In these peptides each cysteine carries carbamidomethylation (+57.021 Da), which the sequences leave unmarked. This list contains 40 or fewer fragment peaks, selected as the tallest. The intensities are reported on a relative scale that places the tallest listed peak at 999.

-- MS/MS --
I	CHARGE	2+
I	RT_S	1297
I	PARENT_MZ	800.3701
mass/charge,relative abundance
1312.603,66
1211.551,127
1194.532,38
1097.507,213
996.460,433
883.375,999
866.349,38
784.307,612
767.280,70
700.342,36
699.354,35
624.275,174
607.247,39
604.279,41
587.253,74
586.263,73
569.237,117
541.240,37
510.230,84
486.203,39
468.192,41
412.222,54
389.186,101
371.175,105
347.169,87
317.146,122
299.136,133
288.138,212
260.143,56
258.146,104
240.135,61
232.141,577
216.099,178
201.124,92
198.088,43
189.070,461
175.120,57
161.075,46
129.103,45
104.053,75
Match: MGVTNTIVCNYDGR (0.99)
Elemental formula: C65H106N20O23S2
Calculated mass: 1598.7181 Da
Precursor error: +4.7 ppm
Matched intensity: 95%
Bond coverage: 12 of 13
Peak identities: 104.053: M immonium; 161.075: a2; 175.120: y1; 189.070: b2; 198.088: TN-H2O internal; 201.124: VT internal; 216.099: TN internal; 232.141: y2; 240.135: GVT-H2O internal; 258.146: GVT internal; 260.143: a3; 288.138: b3; 299.136: TNT-H2O internal; 317.146: TNT internal; 347.169: y3; 371.175: b4-H2O; 389.186: b4; 486.203: b5-NH3; 510.230: y4; 586.263: b6-H2O; 587.253: b6-NH3; 604.279: b6; 607.247: y5-NH3; 624.275: y5; 699.354: b7-H2O; 700.342: b7-NH3; 767.280: y6-NH3; 784.307: y6; 866.349: y7-NH3; 883.375: y7; 996.460: y8; 1097.507: y9; 1194.532: y10-NH3; 1211.551: y10; 1312.603: y11

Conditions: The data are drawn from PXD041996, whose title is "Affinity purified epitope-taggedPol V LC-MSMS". The sample was taken from Arabidopsis thaliana. Sample details: strain: T87 cell line; material: cultured cells; genotype: stably expressing 3xFLAG-10xHis-NRPE1 and GFP; extract: anti-FLAG affinity purified Pol V complex; medium: JPL3 medium. Cleaved with trypsin. The instrument was Q Exactive, and the fragmentation method was HCD.